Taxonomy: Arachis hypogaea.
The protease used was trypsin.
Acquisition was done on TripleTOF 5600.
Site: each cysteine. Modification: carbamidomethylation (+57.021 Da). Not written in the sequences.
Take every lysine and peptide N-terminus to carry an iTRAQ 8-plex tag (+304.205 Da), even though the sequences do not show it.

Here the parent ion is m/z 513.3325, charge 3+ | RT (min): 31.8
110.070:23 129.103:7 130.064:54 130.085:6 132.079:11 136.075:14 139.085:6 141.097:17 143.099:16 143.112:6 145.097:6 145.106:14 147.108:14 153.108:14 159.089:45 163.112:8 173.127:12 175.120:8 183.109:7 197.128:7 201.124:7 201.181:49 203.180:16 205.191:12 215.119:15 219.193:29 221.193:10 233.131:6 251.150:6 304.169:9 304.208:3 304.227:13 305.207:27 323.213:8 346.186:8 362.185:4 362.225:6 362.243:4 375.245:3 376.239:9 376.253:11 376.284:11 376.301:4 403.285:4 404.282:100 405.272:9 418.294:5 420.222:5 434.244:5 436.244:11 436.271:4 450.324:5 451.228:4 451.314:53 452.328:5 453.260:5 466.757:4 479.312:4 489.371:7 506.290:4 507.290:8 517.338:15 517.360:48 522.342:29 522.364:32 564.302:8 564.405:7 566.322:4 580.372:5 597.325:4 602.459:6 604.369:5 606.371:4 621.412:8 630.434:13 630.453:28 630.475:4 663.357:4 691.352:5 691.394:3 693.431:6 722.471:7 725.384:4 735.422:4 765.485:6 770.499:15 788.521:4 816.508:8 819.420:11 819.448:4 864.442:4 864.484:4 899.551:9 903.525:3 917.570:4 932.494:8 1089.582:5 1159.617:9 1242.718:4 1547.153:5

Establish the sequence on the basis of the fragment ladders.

At charge 3+, a precursor m/z of 513.3325 gives a neutral mass of 1536.976 Da.

y ions read from the C-terminal end; the starting point is water plus a proton (19.018):
y1 451.314: +432.296 = K(+304.21)
y2 522.364: +71.050 = A
y3 621.412: +99.048 = V
y4 722.471: +101.059 = T
Mass difference, last y ion to MH+: 815.51 = a gap of unknown composition

The b series is read from the N-terminus and starts from a proton (1.007):
b1 404.282: +403.275 = V with the terminal +304.21
b2 517.360: +113.078 = L/I
b3 630.453: +113.093 = L/I
b5 917.570: +287.117 = a gap, perhaps T + W
The gap from the last b ion to the whole peptide (MH+, less water) is 602.40, which corresponds to a gap of unknown composition

The complement of y 722.471 lies 186.07 from b 630.453: W

The matched peptide is VIIWTVAK, calculated mass 1536.985 Da. The steps do not tell L from I, so the letters chosen there are not shown by the ladders.

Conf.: very high, 99%
Peaks accounted for:
b1: 404.282
y1: 451.314
b2: 517.360
imm. W: 159.089
y2: 522.364
b3: 630.453
a1: 376.284
b5-H2O: 899.551
y3: 621.412
a2: 489.371
y4: 722.471
a3: 602.459
b5: 917.570